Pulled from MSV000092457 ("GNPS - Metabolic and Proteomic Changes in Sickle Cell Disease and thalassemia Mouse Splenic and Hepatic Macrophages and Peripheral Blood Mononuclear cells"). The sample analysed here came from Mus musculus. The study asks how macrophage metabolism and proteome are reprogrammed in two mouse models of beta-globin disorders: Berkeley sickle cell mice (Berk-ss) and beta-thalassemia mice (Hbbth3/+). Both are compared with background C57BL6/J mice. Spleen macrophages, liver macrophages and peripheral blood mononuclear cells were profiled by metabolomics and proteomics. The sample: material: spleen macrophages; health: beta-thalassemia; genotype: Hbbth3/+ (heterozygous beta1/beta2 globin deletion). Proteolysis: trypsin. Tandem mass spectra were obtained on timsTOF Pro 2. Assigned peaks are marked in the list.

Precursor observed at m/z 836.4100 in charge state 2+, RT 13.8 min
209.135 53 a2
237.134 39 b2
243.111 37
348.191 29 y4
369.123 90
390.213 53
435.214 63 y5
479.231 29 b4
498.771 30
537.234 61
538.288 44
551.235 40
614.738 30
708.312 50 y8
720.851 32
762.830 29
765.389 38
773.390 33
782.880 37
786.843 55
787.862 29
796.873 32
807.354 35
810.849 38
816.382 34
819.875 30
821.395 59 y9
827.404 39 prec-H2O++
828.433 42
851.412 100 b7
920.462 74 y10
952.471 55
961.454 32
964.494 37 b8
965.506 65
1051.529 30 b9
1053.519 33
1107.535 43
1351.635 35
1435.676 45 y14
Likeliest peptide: HVNQC[Carbamidomethyl]IVISGESGSGK (0.99)
Chemical formula: C68H114N22O25S
Precursor error: +0.5 ppm
Share of listed intensity explained: 37%
Cleavages seen: 8 of 15
Protein: Unconventional myosin-IXb (Myo9b, Q9QY06)
Taxon: Mus musculus
Measured neutral mass: 1670.805 Da
Residues the ladder does not order: H1-V2, N3-Q4, C5-I6, G10-E11, G13-K16